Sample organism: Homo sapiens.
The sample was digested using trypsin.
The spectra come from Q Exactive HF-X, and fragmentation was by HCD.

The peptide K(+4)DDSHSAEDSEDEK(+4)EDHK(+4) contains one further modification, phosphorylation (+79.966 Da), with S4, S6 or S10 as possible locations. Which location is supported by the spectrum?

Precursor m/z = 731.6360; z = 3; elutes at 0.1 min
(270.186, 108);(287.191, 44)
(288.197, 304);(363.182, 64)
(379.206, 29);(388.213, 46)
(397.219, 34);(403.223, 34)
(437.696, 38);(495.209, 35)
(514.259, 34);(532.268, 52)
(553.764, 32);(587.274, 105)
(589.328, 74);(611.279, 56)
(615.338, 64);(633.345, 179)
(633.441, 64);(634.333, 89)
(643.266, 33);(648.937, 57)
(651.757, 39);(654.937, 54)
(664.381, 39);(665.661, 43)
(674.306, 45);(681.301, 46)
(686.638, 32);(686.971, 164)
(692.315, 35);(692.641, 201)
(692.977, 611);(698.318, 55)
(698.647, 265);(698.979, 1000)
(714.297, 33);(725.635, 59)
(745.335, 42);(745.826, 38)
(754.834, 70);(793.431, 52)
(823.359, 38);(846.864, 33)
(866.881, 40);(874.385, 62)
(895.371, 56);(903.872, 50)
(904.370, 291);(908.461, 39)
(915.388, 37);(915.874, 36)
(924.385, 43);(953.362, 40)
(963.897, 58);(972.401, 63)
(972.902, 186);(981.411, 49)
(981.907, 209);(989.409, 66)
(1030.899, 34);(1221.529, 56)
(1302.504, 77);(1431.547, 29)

There is a fit between b6 at 674.306, b8 at 874.385 and b9 at 989.409 and S10, and none between b6 at 674.306, b8 at 874.385 and b9 at 989.409 and S6. A fit to b5 at 587.274, b8 at 874.385 and b9 at 989.409 is obtained with S10 and not with S4. S10 carries the modification: K(+4)DDSHSAEDS(ph)EDEK(+4)EDHK(+4).

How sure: probable
Fragment assignments:
- 288.197: y2
- 403.223: y3
- 532.268: y4
- 664.381: y5
- 793.431: y6
- 397.219: y6^2
- 908.461: y7
- 915.874: y15^2
- 1030.899: y17^2
- 363.182: b3
- 587.274: b5
- 674.306: b6
- 745.335: b7
- 874.385: b8
- 437.696: b8^2
- 989.409: b9
- 495.209: b9^2
- 953.362: b16^2
- 270.186: y2-H2O
- 514.259: y4-H2O
- 388.213: y6-H2O^2
- 553.764: y9-H3PO4^2
- 611.279: y10-H3PO4^2
- 754.834: y13-H3PO4^2
- 823.359: y14-H3PO4^2
- 866.881: y15-H3PO4^2
- 924.385: y16-H3PO4^2
- 981.907: y17-H3PO4^2
- 1302.504: b12-H3PO4
- 651.757: b12-H3PO4^2
- 1431.547: b13-H3PO4
- 846.864: b15-H3PO4^2
- 904.370: b16-H3PO4^2
- 972.902: b17-H3PO4^2
- 698.979: p-H3PO4^3
- 725.635: p-H2O^3